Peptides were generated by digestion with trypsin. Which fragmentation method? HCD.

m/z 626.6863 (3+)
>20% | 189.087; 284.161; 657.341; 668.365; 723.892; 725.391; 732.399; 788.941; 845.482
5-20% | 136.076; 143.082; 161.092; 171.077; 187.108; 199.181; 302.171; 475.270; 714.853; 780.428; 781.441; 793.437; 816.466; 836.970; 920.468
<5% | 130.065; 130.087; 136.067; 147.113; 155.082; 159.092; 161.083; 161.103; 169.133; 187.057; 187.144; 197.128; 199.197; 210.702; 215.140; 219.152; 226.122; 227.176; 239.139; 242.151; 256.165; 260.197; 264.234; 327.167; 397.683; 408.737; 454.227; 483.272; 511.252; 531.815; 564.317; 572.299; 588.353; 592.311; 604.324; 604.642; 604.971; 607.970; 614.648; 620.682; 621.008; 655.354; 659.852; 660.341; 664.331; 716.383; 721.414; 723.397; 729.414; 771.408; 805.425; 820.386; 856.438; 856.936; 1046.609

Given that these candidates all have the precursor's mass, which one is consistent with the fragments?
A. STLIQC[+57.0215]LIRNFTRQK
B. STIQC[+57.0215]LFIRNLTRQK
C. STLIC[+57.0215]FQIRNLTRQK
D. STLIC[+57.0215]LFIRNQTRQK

Select A (STLIQC[+57.0215]LIRNFTRQK). Matched b and y ions stand at 11 for A, 6 for B, 6 for C and 6 for D.

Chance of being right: 99%
Annotated peaks: 130.087 (y1-NH3+); 147.113 (y1+); 161.092 (a2+); 171.077 (b2-H2O+); 187.144 (internal-TL-CO); 189.087 (b2+); 197.128 (internal-TL-H2O); 199.181 (internal-LI-CO); 215.140 (internal-TL); 227.176 (internal-LI); 242.151 (internal-IQ); 284.161 (b3-H2O+); 302.171 (b3+); 475.270 (y7++); 531.815 (y8++); 588.353 (y9++); 620.682 (parent-H2O+++); 621.008 (parent-NH3+++); 659.852 (y10-NH3++); 668.365 (y10++); 723.397 (y11-H2O++); 723.892 (y11-NH3++); 732.399 (y11++); 780.428 (y12-NH3++); 788.941 (y12++); 793.437 (y6+); 836.970 (y13-NH3++); 845.482 (y13++)